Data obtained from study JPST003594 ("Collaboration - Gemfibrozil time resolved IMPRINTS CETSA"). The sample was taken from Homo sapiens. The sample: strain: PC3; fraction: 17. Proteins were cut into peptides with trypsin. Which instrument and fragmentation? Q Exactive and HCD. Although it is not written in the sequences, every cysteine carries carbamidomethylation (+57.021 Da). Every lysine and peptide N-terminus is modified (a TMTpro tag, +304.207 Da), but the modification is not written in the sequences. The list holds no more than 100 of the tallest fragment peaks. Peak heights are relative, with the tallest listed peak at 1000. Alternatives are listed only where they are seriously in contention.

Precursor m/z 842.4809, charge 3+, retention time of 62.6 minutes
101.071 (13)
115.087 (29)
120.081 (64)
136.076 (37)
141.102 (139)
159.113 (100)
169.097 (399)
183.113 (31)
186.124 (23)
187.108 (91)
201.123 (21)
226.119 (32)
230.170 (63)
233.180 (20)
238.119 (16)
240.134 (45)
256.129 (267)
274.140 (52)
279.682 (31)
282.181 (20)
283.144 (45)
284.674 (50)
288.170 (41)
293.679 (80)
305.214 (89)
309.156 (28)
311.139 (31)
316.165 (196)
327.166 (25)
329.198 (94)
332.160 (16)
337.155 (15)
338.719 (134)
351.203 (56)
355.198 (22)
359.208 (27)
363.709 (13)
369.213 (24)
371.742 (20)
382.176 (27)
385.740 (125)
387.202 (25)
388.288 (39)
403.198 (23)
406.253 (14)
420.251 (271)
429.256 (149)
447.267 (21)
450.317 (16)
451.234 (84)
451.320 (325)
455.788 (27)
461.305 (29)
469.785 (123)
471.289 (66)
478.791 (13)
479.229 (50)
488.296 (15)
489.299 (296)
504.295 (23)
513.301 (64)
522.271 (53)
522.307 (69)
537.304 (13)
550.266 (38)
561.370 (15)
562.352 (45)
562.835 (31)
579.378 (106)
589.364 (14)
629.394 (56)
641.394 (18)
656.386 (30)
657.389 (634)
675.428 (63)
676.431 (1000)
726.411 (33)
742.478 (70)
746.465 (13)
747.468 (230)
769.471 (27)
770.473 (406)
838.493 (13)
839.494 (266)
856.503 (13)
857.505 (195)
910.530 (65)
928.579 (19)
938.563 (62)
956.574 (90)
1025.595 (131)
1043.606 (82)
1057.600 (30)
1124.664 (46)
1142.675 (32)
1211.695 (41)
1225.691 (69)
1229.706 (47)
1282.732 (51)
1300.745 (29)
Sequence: PSPAISVSVSAPAFYAPQK (prob. 0.99)
Formula: C105[13C]14H187N23[15N]4O32; Intensity explained: 77%; Protein: Zyxin (ZYX, Q15942); Position in protein: 6-24; Observed mass: 2524.421 Da
Assignments: y1 at 451.320, y2 at 579.378, y3 at 676.431, y3(2+) at 338.719, y4 at 747.468, y5 at 910.530, y6 at 1057.600, y8 at 1225.691, b2 at 489.299, b4 at 657.389, b5 at 770.473, b6 at 857.505, b7 at 956.574, b8 at 1043.606, b9 at 1142.675, b10 at 1229.706, b11 at 1300.745, y2-H2O at 561.370, y2-NH3 at 562.352, b2-H2O at 471.289, b6-H2O at 839.494, b7-H2O at 938.563, b8-H2O at 1025.595, b9-H2O at 1124.664, b10-H2O at 1211.695, b11-H2O at 1282.732, a2 at 461.305, a4 at 629.394, a5 at 742.478, a7 at 928.579, internal PA-CO at 141.102, internal SV-CO at 159.113, internal PA at 169.097, internal IS-H2O at 183.113, internal SV at 187.108, internal IS at 201.123, internal PQ at 226.119, internal SPA-H2O at 238.119, internal APA at 240.134, internal SPA at 256.129, internal SVS at 274.140, internal PAI at 282.181, internal FY-CO at 283.144, internal FY at 311.139, internal PAF at 316.165, internal SAPA at 327.166, internal YAP at 332.160, internal VSAP at 355.198, internal SPAI at 369.213, internal AFY at 382.176, internal APAF at 387.202, internal PAFY at 479.229, internal PAFYA at 550.266, imm. Q at 101.071, imm. F at 120.081, imm. Y at 136.076, cleaved tag at 305.214